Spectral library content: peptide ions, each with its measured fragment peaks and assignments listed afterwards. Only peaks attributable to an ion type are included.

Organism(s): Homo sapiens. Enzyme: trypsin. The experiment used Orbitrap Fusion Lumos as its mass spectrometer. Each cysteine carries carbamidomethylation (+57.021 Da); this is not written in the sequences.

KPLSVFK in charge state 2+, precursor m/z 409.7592
  101.1069,88 (a1)
  120.0802,323 (immonium F)
  129.1016,963 (y1-18)
  130.0856,492 (y1-17)
  147.1121,746 (y1)
  276.1683,86 (y2-18)
  294.1801,300 (y2)
  298.1754,202 (PLS internal)
  345.7131,198 (y6^2+)
  397.2437,205 (PLSV internal)
  480.2809,284 (y4)
  593.3655,166 (y5)
  672.4068,92 (b6)
  690.4164,999 (y6)
ID confidence: near certain, 99%

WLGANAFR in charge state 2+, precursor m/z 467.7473
  120.0804,101 (immonium F)
  159.0913,567 (immonium W)
  175.1184,96 (y1)
  272.1753,398 (a2)
  459.2295,92 (parent-17^2+)
  507.2676,49 (y4)
  578.3040,102 (y5)
  618.2979,40 (y6-17)
  635.3242,999 (y6)
  748.4004,575 (y7)
ID confidence: near certain, 99%